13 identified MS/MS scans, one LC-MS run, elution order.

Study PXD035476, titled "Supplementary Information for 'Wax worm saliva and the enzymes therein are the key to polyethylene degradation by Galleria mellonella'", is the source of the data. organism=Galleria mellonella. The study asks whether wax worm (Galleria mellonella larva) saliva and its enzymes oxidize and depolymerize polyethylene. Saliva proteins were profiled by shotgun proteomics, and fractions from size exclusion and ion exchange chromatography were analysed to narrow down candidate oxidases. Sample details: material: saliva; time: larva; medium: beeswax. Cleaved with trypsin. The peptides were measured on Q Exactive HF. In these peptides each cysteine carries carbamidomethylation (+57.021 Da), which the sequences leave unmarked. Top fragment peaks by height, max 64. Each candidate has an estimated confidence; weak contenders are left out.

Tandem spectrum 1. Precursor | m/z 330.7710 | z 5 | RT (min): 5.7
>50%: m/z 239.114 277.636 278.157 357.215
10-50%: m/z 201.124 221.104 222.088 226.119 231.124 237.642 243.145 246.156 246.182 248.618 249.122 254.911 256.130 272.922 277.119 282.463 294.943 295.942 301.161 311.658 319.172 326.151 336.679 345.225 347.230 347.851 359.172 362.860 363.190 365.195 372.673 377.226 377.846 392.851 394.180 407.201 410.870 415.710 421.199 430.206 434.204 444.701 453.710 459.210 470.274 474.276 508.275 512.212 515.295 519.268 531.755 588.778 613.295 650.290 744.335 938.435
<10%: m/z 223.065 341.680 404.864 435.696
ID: THSEGEKHVGNVEVK (0.99)
Intensity explained: 27%; Stretches of unproven order: T1-H2, E4-G5, E6-H8, V9-G10, V12-E13, V14-K15
Annotation:
m/z 246.182: y2
m/z 239.114: b2
m/z 326.151: b3
m/z 512.212: b5
m/z 453.710: b8++
m/z 531.755: b10++
m/z 588.778: b11++
m/z 392.851: b11+++
m/z 357.215: y3-H2O
m/z 221.104: b2-H2O
m/z 444.701: b8-H2O++

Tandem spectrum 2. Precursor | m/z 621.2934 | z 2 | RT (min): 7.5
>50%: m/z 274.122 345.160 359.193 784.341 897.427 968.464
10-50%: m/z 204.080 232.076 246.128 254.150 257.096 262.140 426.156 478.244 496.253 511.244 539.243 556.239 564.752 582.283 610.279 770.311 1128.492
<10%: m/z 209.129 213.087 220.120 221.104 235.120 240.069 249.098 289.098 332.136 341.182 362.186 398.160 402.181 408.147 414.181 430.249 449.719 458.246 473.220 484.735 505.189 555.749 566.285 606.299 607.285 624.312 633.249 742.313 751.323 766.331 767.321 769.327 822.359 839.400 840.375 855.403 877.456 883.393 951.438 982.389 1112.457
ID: LCALCQHPDK (0.99)
Intensity explained: 76%; Stretches of unproven order: D9-K10
Annotation:
m/z 262.140: y2
m/z 359.193: y3
m/z 496.253: y4
m/z 624.312: y5
m/z 784.341: y6
m/z 897.427: y7
m/z 968.464: y8
m/z 484.735: y8++
m/z 1128.492: y9
m/z 564.752: y9++
m/z 274.122: b2
m/z 345.160: b3
m/z 458.246: b4
m/z 883.393: b7
m/z 341.182: y3-H2O
m/z 478.244: y4-H2O
m/z 606.299: y5-H2O
m/z 607.285: y5-NH3
m/z 766.331: y6-H2O
m/z 767.321: y6-NH3
m/z 951.438: y8-NH3
m/z 555.749: y9-H2O++
m/z 556.239: y9-NH3++
m/z 246.128: a2
m/z 430.249: a4
m/z 855.403: a7
m/z 204.080: int. CA-CO
m/z 213.087: int. PD
m/z 232.076: int. CA
m/z 235.120: int. HP
m/z 289.098: int. CQ
m/z 402.181: int. LCQ
m/z 426.156: int. CQH
m/z 473.220: int. ALCQ
m/z 505.189: int. CALC
m/z 539.243: int. LCQH

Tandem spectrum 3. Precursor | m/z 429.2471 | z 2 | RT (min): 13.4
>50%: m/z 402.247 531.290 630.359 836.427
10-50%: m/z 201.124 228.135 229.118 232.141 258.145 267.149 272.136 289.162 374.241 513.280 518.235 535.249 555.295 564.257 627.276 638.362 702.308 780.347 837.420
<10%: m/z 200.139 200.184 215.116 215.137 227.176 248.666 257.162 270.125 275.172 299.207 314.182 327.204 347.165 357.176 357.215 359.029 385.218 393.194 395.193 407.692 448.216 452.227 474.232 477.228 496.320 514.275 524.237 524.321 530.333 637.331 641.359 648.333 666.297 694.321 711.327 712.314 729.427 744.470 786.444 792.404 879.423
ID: AGVVEIGGR (0.99)
Intensity explained: 53%; Stretches of unproven order: G8-R9
Annotation:
m/z 232.141: y2
m/z 289.162: y3
m/z 402.247: y4
m/z 531.290: y5
m/z 630.359: y6
m/z 729.427: y7
m/z 786.444: y8
m/z 228.135: b3
m/z 327.204: b4
m/z 215.116: y2-NH3
m/z 272.136: y3-NH3
m/z 385.218: y4-NH3
m/z 513.280: y5-H2O
m/z 200.139: a3
m/z 299.207: a4
m/z 201.124: int. VE-CO
m/z 229.118: int. VE
m/z 357.176: int. EIGG

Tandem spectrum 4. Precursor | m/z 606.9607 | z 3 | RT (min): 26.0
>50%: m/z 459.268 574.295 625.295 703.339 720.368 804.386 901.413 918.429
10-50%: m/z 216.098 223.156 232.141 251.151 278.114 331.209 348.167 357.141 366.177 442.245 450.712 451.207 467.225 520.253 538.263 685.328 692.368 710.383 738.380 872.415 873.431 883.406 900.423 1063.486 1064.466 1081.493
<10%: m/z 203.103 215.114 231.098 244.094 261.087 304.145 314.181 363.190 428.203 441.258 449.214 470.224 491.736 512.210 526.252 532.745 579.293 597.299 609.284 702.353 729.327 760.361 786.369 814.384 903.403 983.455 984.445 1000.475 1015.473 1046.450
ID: HIDTASIYNTEDQVGR (0.99)
Intensity explained: 82%; Stretches of unproven order: H1-I2, G15-R16
Annotation:
m/z 232.141: y2
m/z 331.209: y3
m/z 459.268: y4
m/z 574.295: y5
m/z 703.339: y6
m/z 804.386: y7
m/z 918.429: y8
m/z 1081.493: y9
m/z 251.151: b2
m/z 366.177: b3
m/z 467.225: b4
m/z 538.263: b5
m/z 625.295: b6
m/z 738.380: b7
m/z 215.114: y2-NH3
m/z 314.181: y3-NH3
m/z 441.258: y4-H2O
m/z 442.245: y4-NH3
m/z 685.328: y6-H2O
m/z 786.369: y7-H2O
m/z 900.423: y8-H2O
m/z 450.712: y8-H2O++
m/z 451.207: y8-NH3++
m/z 1063.486: y9-H2O
m/z 1064.466: y9-NH3
m/z 348.167: b3-H2O
m/z 449.214: b4-H2O
m/z 520.253: b5-H2O
m/z 304.145: b6-H2O++
m/z 720.368: b7-H2O
m/z 223.156: a2
m/z 597.299: a6
m/z 710.383: a7
m/z 203.103: int. TE-CO
m/z 216.098: int. NT
m/z 231.098: int. TE
m/z 244.094: int. DQ
m/z 278.114: int. YN

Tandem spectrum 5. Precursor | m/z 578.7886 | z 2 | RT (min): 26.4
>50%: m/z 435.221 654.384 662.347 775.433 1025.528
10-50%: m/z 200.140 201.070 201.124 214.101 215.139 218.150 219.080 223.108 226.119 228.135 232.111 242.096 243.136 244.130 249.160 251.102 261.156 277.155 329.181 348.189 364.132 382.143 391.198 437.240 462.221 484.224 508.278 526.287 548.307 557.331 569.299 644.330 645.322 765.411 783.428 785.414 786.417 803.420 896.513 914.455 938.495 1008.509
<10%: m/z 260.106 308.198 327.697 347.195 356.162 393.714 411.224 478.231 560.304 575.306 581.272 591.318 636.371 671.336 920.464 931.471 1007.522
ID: MSYLNLSSNK (0.99)
Intensity explained: 59%; Stretches of unproven order: N9-K10
Annotation:
m/z 261.156: y2
m/z 348.189: y3
m/z 435.221: y4
m/z 548.307: y5
m/z 662.347: y6
m/z 775.433: y7
m/z 938.495: y8
m/z 1025.528: y9
m/z 219.080: b2
m/z 382.143: b3
m/z 244.130: y2-NH3
m/z 645.322: y6-NH3
m/z 1007.522: y9-H2O
m/z 1008.509: y9-NH3
m/z 201.070: b2-H2O
m/z 364.132: b3-H2O
m/z 200.140: int. LN-CO
m/z 201.124: int. LS
m/z 223.108: int. SY-CO
m/z 228.135: int. LN
m/z 249.160: int. YL-CO
m/z 251.102: int. SY
m/z 277.155: int. YL
m/z 391.198: int. YLN
m/z 478.231: int. SYLN

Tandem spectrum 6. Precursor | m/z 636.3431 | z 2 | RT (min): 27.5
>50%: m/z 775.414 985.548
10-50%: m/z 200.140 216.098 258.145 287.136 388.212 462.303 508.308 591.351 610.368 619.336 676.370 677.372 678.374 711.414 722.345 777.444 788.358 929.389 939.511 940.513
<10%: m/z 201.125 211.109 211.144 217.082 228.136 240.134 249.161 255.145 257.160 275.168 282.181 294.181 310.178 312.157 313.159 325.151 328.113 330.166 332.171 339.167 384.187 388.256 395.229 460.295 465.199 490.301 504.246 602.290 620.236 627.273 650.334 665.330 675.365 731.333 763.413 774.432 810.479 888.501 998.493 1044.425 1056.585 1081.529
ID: TNAPLPGSYVPR (0.90)
Intensity explained: 34%; Stretches of unproven order: T1-N2, P6-R12
Annotation:
m/z 775.414: y7
m/z 388.212: y7++
m/z 888.501: y8
m/z 985.548: y9
m/z 1056.585: y10
m/z 216.098: b2
m/z 287.136: b3
m/z 384.187: b4
m/z 255.145: y2-NH3
m/z 282.181: int. APL
m/z 504.246: int. PGSYV

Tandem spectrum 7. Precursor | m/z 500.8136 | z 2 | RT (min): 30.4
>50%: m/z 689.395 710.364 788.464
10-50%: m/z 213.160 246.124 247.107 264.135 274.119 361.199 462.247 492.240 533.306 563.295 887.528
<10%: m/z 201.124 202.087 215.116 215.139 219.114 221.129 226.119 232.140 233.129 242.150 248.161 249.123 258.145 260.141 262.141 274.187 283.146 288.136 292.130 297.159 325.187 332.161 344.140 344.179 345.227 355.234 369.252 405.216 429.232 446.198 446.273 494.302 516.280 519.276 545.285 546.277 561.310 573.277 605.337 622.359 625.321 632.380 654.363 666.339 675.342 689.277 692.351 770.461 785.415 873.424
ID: IVVGVSTIGR (0.99)
Intensity explained: 39%; Stretches of unproven order: G9-R10
Annotation:
m/z 232.140: y2
m/z 345.227: y3
m/z 446.273: y4
m/z 533.306: y5
m/z 632.380: y6
m/z 689.395: y7
m/z 788.464: y8
m/z 887.528: y9
m/z 213.160: b2
m/z 369.252: b4
m/z 215.116: y2-NH3
m/z 516.280: y5-NH3
m/z 770.461: y8-H2O
m/z 355.234: int. VVGV
Looks chimeric with: QYFTTWR/2 at m/z 501.25, with b2 292.130, y2 361.199, y3 462.247, y4 563.295, y5 710.364, y6 873.424

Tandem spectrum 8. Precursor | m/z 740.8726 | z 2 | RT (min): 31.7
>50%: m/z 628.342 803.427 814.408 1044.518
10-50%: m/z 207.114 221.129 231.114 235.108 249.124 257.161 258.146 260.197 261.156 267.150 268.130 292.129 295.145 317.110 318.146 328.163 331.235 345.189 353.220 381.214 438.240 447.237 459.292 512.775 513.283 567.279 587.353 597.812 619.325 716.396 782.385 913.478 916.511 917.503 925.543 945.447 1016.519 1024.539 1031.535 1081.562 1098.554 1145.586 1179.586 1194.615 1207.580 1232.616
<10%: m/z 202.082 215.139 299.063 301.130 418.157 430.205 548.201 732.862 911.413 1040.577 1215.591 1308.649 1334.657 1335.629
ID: FTSNDLSEGAQALK (0.99)
Intensity explained: 34%; Stretches of unproven order: F1-T2, G9-A10, L13-K14
Annotation:
m/z 260.197: y2
m/z 331.235: y3
m/z 459.292: y4
m/z 587.353: y6
m/z 716.396: y7
m/z 803.427: y8
m/z 916.511: y9
m/z 1031.535: y10
m/z 1145.586: y11
m/z 1232.616: y12
m/z 249.124: b2
m/z 1215.591: y12-NH3
m/z 231.114: b2-H2O
m/z 318.146: b3-H2O
m/z 548.201: b5-NH3
m/z 221.129: a2
m/z 317.110: int. SND
m/z 328.163: int. GAQA
m/z 418.157: int. TSND
Looks chimeric with: RGEIYYYVYQK/2 at m/z 741.37, with b5 619.325, b6 782.385, b7 945.447, b8 1044.518, b9 1207.580

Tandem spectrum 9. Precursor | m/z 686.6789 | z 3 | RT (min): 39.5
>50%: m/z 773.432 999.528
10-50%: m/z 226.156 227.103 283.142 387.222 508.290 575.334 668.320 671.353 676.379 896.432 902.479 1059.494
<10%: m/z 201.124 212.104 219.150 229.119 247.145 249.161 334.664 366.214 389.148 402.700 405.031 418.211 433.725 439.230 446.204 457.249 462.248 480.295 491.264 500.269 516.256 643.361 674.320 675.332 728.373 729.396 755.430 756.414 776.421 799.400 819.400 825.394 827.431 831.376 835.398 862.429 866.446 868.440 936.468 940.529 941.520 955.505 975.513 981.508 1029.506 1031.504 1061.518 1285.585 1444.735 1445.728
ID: LDCPKPNAYPEPTITWR (0.99)
Intensity explained: 75%; Stretches of unproven order: L1-D2, P4-K5, P6-N7, T15-R17
Annotation:
m/z 462.248: y3
m/z 575.334: y4
m/z 676.379: y5
m/z 773.432: y6
m/z 387.222: y6++
m/z 902.479: y7
m/z 999.528: y8
m/z 500.269: y8++
m/z 1444.735: y12
m/z 229.119: b2
m/z 389.148: b3
m/z 825.394: b7
m/z 896.432: b8
m/z 1059.494: b9
m/z 1285.585: b11
m/z 755.430: y6-H2O
m/z 756.414: y6-NH3
m/z 981.508: y8-H2O
m/z 491.264: y8-H2O++
m/z 201.124: a2
m/z 868.440: a8
m/z 1031.504: a9
m/z 1029.506: precursor++
m/z 212.104: int. PN
m/z 226.156: int. PK
m/z 227.103: int. PE
m/z 283.142: int. PNA
m/z 446.204: int. PNAY
m/z 508.290: int. PKPNA
m/z 671.353: int. PKPNAY
m/z 1445.728: y12 iso1

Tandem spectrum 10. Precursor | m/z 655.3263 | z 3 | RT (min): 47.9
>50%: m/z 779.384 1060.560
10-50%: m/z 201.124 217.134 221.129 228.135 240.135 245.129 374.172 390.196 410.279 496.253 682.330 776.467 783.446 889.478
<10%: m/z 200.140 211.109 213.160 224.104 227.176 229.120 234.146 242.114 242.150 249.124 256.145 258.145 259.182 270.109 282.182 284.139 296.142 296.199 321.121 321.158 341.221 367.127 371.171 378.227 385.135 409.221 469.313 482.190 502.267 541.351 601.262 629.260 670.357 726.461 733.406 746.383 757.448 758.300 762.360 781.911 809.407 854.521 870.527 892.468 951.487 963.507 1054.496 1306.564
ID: EGTDPFEKPALPWSAYR (0.90)
Intensity explained: 64%; Stretches of unproven order: E1-K8, A15-R17
Annotation:
m/z 409.221: y3
m/z 496.253: y4
m/z 682.330: y5
m/z 779.384: y6
m/z 390.196: y6++
m/z 892.468: y7
m/z 963.507: y8
m/z 1060.560: y9
m/z 321.158: y2-NH3
m/z 762.360: y6-NH3
m/z 270.109: b3-H2O
m/z 385.135: b4-H2O
m/z 482.190: b5-H2O
m/z 629.260: b6-H2O
m/z 758.300: b7-H2O
m/z 1054.496: b10-H2O
m/z 217.134: int. PF-CO
m/z 240.135: int. EK-H2O
m/z 245.129: int. PF
m/z 256.145: int. PW-CO
m/z 258.145: int. EK
m/z 282.182: int. PAL
m/z 284.139: int. PW
m/z 371.171: int. PWS
m/z 374.172: int. PFE
m/z 410.279: int. KPAL
m/z 502.267: int. PFEK
m/z 670.357: int. PFEKPA

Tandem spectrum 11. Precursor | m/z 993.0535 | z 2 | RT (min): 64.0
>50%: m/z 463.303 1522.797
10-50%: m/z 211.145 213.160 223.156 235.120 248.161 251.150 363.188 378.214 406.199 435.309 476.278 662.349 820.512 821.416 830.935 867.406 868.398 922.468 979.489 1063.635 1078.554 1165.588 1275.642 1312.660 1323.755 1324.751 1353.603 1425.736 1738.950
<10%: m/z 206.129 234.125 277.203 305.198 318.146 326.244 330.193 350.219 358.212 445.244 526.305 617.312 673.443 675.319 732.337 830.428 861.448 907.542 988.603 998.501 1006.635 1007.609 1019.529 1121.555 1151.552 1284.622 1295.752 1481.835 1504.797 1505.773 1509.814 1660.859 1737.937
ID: LVIHPLFSVGPYWLDTK (0.99)
Intensity explained: 75%; Stretches of unproven order: L1-V2, P11-Y12, T16-K17
Annotation:
m/z 248.161: y2
m/z 363.188: y3
m/z 662.349: y5
m/z 922.468: y7
m/z 979.489: y8
m/z 1078.554: y9
m/z 1165.588: y10
m/z 1312.660: y11
m/z 1425.736: y12
m/z 1522.797: y13
m/z 830.428: y14++
m/z 213.160: b2
m/z 326.244: b3
m/z 463.303: b4
m/z 673.443: b6
m/z 820.512: b7
m/z 907.542: b8
m/z 1063.635: b10
m/z 1323.755: b12
m/z 1509.814: b13
m/z 1737.937: b15
m/z 1504.797: y13-H2O
m/z 1505.773: y13-NH3
m/z 988.603: b9-H2O
m/z 435.309: a4
m/z 1295.752: a12
m/z 1481.835: a13
m/z 211.145: int. PL
m/z 223.156: int. IH-CO
m/z 235.120: int. HP
m/z 251.150: int. IH
m/z 318.146: int. GPY
m/z 350.219: int. VIH
m/z 358.212: int. PLF
m/z 445.244: int. PLFS
m/z 675.319: int. PYWLD
m/z 830.935: y14++ iso1
m/z 1324.751: b12 iso1
m/z 1738.950: b15 iso1

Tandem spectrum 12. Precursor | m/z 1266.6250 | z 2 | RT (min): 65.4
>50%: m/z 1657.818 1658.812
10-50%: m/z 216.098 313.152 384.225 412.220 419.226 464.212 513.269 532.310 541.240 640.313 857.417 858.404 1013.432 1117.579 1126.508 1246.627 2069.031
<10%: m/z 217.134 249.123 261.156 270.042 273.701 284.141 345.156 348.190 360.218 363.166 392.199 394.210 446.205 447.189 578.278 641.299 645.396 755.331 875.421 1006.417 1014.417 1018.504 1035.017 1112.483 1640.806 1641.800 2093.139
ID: NTFTPTNVPWQEVDEEILASNK (0.99)
Intensity explained: 79%; Stretches of unproven order: N1-T2, P5-V8, P9-Q11, D14-E16, N21-K22
Annotation:
m/z 261.156: y2
m/z 348.190: y3
m/z 419.226: y4
m/z 532.310: y5
m/z 645.396: y6
m/z 1018.504: y9
m/z 1117.579: y10
m/z 1246.627: y11
m/z 1657.818: y14
m/z 2069.031: y18
m/z 1035.017: y18++
m/z 216.098: b2
m/z 363.166: b3
m/z 464.212: b4
m/z 875.421: b8
m/z 1640.806: y14-NH3
m/z 345.156: b3-H2O
m/z 446.205: b4-H2O
m/z 447.189: b4-NH3
m/z 857.417: b8-H2O
m/z 858.404: b8-NH3
m/z 249.123: int. TF
m/z 284.141: int. PW
m/z 313.152: int. PTN
m/z 412.220: int. PTNV
m/z 541.240: int. PWQE
m/z 640.313: int. PWQEV
m/z 1641.800: y14-NH3 iso1
m/z 1658.812: y14 iso1

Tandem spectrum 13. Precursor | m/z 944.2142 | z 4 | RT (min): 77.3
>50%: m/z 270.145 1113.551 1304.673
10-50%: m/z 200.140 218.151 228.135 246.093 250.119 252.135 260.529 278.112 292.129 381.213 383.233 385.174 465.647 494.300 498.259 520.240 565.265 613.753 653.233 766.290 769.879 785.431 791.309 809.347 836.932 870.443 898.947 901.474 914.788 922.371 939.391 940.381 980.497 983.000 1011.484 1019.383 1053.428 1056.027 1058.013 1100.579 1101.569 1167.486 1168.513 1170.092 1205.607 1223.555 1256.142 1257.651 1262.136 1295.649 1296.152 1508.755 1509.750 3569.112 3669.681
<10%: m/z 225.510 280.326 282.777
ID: SSINYENMNIPTALDFYQTSLRDPAFYQLYAK (0.90)
Intensity explained: 57%; Stretches of unproven order: S1-Y5, E6-M8, F16-Q18, T19-D23, P24-F26, Y27-Q28, A31-K32
Annotation:
m/z 218.151: y2
m/z 381.213: y3
m/z 494.300: y4
m/z 785.431: y6
m/z 1100.579: y9
m/z 836.932: y14++
m/z 1056.027: y17++
m/z 1113.551: y18++
m/z 1170.092: y19++
m/z 1205.607: y20++
m/z 1256.142: y21++
m/z 1304.673: y22++
m/z 565.265: b5
m/z 939.391: b8
m/z 1053.428: b9
m/z 200.140: y2-H2O
m/z 1295.649: y22-H2O++
m/z 1296.152: y22-NH3++
m/z 270.145: b3-H2O
m/z 385.174: b4-NH3
m/z 791.309: b7-NH3
m/z 922.371: b8-NH3
m/z 228.135: int. IN
m/z 246.093: int. NM
m/z 250.119: int. NY-CO
m/z 278.112: int. NY
m/z 292.129: int. YQ
m/z 383.233: int. IPTA
m/z 498.259: int. PTALD
m/z 520.240: int. INYE